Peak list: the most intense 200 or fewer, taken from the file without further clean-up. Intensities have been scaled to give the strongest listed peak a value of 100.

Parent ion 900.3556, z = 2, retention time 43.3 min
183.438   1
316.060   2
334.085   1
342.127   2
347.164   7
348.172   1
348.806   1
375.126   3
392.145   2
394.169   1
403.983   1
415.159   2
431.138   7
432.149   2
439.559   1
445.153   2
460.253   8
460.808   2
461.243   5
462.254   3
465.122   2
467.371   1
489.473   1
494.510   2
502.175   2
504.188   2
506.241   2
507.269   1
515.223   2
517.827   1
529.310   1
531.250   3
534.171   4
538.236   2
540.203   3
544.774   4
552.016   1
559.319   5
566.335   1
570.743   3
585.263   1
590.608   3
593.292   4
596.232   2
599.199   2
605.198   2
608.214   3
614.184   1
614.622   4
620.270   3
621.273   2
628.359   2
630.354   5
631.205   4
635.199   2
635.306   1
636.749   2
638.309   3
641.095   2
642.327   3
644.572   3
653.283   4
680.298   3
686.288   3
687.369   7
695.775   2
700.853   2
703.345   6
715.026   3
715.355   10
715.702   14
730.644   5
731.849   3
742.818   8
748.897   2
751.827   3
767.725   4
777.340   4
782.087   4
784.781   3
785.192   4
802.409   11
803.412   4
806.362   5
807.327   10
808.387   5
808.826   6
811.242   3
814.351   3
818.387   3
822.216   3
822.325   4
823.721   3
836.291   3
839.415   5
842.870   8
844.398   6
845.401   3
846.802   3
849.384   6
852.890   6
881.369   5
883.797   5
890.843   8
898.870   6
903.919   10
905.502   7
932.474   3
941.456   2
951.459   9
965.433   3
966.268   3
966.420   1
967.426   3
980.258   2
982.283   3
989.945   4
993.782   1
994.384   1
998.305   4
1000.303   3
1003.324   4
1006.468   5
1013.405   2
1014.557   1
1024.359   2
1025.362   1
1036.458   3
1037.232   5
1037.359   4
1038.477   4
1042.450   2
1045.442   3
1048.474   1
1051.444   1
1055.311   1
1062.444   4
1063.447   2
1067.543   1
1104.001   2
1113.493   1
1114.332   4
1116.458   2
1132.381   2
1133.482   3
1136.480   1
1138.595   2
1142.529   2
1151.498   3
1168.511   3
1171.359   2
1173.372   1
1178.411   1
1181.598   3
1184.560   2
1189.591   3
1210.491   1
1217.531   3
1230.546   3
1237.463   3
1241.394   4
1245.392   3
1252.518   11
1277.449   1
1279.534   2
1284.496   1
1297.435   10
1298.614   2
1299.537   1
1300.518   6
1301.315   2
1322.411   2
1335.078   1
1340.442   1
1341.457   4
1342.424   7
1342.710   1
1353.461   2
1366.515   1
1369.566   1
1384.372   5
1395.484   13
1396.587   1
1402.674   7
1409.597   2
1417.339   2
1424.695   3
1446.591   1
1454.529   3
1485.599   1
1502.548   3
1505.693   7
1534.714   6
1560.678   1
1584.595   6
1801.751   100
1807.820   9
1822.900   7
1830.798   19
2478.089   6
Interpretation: DAEDAM(+15.99)DAM(+31.99)DGAVLDGR
Chance of being right: 0.40
Peak labels: y8 = 802.409 | y15^2 = 807.327 | y4 = 460.253 | y14^2 = 742.818 | b4 = 431.138 | y7 = 687.369 | y3 = 347.164 | y5 = 559.319 | y6 = 630.354 | y8 isotope = 803.412 | b9 = 998.305 | b12 = 1241.394 | b6-H2O = 631.205 | y11-H2O = 1133.482 | y10 = 1036.458 | y11 = 1151.498 | y9 = 965.433 | b5 = 502.175 | b13 = 1340.442 | y13 = 1369.566

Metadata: In terms of species, the sample is from Homo sapiens. Conditions of this sample: material: esophageal biopsy. Digest: trypsin. Instrument = timsTOF Pro 2.